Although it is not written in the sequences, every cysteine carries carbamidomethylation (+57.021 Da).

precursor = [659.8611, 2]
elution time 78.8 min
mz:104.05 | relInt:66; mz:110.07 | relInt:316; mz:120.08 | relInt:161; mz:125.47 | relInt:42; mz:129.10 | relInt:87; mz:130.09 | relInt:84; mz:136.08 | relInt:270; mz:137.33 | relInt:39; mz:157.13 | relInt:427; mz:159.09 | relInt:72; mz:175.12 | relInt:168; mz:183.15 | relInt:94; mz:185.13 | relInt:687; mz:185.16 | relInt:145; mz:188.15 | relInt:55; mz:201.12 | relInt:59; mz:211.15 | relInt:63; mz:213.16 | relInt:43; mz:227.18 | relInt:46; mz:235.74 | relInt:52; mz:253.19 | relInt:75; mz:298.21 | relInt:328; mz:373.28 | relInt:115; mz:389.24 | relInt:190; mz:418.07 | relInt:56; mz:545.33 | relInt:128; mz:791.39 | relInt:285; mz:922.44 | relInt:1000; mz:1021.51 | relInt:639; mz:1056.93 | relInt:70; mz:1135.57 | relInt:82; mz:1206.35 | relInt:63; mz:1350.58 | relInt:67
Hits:
1. ALIVMMDGVLEK: 0.99
PTMs: none
Error: +3.0 ppm
Matched intensity: 68%
Bond coverage: 6 of 11
Organism: Drosophila melanogaster
Measured neutral mass: 1317.708 Da
Order taken from the database: A1-L2, M6-D7, G8-V9, L10-K12
Assignments: 104.05: imm(M); 129.10: y1-18; 130.09: y1-17; 157.13: a2; 185.13: b2; 185.16: internal IV-28; 213.16: internal IV; 227.18: internal LI; 298.21: b3; 389.24: y3; 545.33: y5; 791.39: y7; 922.44: y8; 1021.51: y9

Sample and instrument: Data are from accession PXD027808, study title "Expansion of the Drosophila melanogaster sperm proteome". The biological source of the sample is Drosophila melanogaster. The sample: strain: w1118; material: sperm from seminal vesicles; time: 7 days old; medium: cornmeal medium. Protease: trypsin. Run on Q Exactive.